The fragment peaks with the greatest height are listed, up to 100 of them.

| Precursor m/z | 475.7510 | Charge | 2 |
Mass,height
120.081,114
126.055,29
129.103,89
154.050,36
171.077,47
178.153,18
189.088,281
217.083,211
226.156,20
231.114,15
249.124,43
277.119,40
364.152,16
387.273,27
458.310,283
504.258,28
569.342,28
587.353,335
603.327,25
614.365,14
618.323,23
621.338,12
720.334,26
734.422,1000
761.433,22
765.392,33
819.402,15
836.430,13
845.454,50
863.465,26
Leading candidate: SEFEARVI (0.99)
Error: +0.6 ppm
Explained intensity: 86%
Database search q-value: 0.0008
Taxon: Homo sapiens
Precursor neutral mass: 949.487 Da
Residues the ladder does not order: none
Peak annotations:
734.422,y(6)
587.353,y(5)
458.310,y(4)
189.088,a(2)
217.083,b(2)
120.081,immonium F
845.454,y(7)-H2O
249.124,int EF-CO
277.119,int EF
569.342,y(5)-H2O
504.258,int FEAR
387.273,y(3)
720.334,b(6)
863.465,y(7)
364.152,b(3)
819.402,b(7)

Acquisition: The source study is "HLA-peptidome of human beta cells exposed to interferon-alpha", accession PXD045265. Sampled organism(s): Homo sapiens. The sample: strain: ECN90 beta-cell line; material: pancreatic beta cells; treatment: interferon-alpha; fraction: even HPLC fractions pool. Enzyme: none (no digestion step). Spectra were acquired on Q Exactive HF.